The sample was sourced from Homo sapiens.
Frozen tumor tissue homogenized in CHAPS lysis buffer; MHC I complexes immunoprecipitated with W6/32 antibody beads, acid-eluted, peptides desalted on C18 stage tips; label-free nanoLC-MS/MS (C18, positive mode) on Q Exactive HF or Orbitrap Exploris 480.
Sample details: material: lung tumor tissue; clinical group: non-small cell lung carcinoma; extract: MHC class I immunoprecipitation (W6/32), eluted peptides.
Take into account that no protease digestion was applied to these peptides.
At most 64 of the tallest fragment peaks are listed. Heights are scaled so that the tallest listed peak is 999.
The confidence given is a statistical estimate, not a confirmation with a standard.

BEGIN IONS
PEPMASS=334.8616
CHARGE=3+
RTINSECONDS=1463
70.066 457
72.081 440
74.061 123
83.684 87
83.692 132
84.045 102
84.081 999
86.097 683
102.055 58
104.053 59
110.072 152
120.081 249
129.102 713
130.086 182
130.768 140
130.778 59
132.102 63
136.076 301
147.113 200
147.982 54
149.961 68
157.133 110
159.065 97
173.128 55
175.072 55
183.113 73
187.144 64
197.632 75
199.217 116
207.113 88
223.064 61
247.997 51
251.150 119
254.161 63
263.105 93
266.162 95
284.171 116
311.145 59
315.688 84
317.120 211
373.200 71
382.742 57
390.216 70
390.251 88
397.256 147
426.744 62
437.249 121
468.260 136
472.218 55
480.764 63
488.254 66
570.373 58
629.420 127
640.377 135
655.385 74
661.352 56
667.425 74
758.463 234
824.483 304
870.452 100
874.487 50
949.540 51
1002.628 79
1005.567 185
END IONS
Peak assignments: y1 at 147.113, y1++ at 74.061, y2 at 284.171, y3 at 397.256, y6 at 640.377, y8 at 874.487, y1-H2O at 129.102, y1-NH3 at 130.086, y2-H2O at 266.162, b2-NH3 at 183.113, int(SVIH) at 437.249, immonium V at 72.081, immonium K-NH3 at 84.081, immonium L/I at 86.097, immonium H at 110.072, immonium Y at 136.076
Hits:
* KAYGSVIHK: high, 99%
Modifications: none
Elemental formula: C46H75N13O12
Calculated monoisotopic mass: 1001.5658 Da
Error: -2.8 ppm
Explained intensity: 48%
Cleavages seen: 5 of 8
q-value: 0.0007
Taxon: Homo sapiens
Measured neutral mass: 1001.563 Da
Residues the ladder does not order: A2-Y3, G4-V6